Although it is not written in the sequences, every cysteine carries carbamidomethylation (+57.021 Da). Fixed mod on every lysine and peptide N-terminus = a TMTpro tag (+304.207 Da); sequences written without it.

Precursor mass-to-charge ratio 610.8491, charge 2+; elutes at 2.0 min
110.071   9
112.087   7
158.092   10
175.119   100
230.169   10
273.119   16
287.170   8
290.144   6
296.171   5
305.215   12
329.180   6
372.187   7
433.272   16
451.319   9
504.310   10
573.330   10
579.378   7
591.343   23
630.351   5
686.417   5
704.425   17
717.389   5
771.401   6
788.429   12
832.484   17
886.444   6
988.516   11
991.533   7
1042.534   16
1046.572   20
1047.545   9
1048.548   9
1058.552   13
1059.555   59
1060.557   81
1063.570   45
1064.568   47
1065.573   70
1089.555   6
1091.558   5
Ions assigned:
175.119	y1 +R
290.144	y2 +D
630.351	y5 +LQV
717.389	y6 +S
788.429	y7 +A
433.272	b1 +Q
504.310	b2 +A
591.343	b3 +S
704.425	b4 +L
832.484	b5 +Q
1046.572	b7 +VD
158.092	y1-NH3
273.119	y2-NH3
372.187	y3-NH3
771.401	y7-NH3
573.330	b3-H2O
686.417	b4-H2O
329.180	int. SLQ
112.087	imm R-NH3
305.215	whole tag
Call: QASLQVDR
Assignment confidence: 0.99
Also possible: none found
Chemical formula: C45[13C]7H90N14[15N]2O17 | Precursor mass error: -0.7 ppm | Share of listed intensity explained: 42% | Backbone bonds with an ion: 7 of 7 | Protein match: Contactin-associated protein-like 2 (CNTNAP2, Q9UHC6) | Organism: Homo sapiens | Observed mass: 1219.684 Da

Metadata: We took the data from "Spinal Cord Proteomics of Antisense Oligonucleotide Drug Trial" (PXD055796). Origin (species): Homo sapiens. Conditions of this sample: run type: fraction series; material: spinal cord tissue; extract: high-pH reversed-phase peptide fraction; fraction: 58. The digestion used trypsin. Fragment spectra were generated by HCD and measured on Orbitrap Astral.